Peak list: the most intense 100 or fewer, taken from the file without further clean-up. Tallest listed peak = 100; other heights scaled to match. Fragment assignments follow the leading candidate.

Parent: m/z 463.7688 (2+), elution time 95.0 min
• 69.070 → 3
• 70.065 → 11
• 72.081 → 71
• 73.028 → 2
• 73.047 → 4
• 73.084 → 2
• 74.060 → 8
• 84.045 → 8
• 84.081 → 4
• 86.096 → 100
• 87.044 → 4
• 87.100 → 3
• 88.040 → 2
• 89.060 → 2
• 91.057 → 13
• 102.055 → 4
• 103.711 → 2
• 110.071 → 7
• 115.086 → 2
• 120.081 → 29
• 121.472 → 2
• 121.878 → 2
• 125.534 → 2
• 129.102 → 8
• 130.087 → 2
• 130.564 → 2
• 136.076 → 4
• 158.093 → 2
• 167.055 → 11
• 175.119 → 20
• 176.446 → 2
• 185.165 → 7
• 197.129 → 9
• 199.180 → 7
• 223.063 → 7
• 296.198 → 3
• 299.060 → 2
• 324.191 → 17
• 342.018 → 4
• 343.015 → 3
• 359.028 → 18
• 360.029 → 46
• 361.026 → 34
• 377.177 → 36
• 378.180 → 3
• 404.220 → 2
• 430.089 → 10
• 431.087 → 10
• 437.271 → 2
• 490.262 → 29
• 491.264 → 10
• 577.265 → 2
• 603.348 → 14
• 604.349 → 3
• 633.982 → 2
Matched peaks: y1 +R (175.12), y3 +SD (377.18), y4 +I (490.26), y5 +L (603.35), b3 +[-17.0265]-QIV (324.19), b4 +L (437.27), y1-NH3 (158.09), a1 (84.05), a2 (197.13), a3 (296.20), imm V (72.08), imm L/I (86.10), imm D (88.04), imm V+i (73.08), imm L/I+i (87.10), y3+i (378.18), y4+i (491.26), y5+i (604.35)
Sequences that fit: {"[-17.0265]-QIVLISDR": "very high, 98%"}
Modifications: cyclisation to pyroglutamate on the N-terminus; Chemical formula: C41H71N11O13; Calculated mass: 925.5233 Da; Intensity explained: 54%; Backbone bonds with an ion: 4 of 7; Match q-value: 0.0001; Source protein: Chromosomal replication initiator protein DnaA (dnaA, O26057); Location: 239-246; Precursor neutral mass: 925.523 Da; Stretches of unproven order: Q1-V3, S6-D7

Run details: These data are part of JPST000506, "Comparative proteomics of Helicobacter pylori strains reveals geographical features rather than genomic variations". Recorded for this sample: organism: Helicobacter pylori. Digest: trypsin.